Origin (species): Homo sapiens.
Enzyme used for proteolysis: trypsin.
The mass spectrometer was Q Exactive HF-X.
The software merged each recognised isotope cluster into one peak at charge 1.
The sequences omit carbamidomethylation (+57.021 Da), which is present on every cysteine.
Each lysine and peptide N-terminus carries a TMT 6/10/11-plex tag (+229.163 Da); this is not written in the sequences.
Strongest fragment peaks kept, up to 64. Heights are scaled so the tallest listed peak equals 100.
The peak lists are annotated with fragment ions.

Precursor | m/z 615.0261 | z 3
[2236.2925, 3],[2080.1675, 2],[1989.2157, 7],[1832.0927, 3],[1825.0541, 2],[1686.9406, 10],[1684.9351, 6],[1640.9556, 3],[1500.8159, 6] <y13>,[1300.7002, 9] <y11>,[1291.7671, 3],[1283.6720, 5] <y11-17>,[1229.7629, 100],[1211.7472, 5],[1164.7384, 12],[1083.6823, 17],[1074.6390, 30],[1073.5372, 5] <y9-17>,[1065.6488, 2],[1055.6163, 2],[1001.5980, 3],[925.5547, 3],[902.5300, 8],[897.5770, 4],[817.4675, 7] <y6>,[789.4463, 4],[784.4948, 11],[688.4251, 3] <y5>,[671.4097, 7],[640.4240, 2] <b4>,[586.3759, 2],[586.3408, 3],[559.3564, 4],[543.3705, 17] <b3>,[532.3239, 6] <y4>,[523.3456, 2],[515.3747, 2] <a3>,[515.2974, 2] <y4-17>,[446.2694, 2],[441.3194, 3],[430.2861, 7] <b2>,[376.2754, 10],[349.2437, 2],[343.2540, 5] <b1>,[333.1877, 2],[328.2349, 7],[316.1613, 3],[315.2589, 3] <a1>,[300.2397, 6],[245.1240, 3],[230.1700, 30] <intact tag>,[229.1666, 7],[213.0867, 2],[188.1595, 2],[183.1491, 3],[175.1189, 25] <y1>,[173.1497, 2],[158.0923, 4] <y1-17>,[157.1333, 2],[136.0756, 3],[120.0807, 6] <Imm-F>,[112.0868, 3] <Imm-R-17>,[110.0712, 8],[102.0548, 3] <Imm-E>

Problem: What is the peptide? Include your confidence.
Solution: ISLPLGSEERPFLR
Confidence: 0.99

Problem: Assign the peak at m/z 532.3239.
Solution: The peak at m/z 532.3239 is assigned to y4, which represents the last 4 residues (PFLR), charge 1+.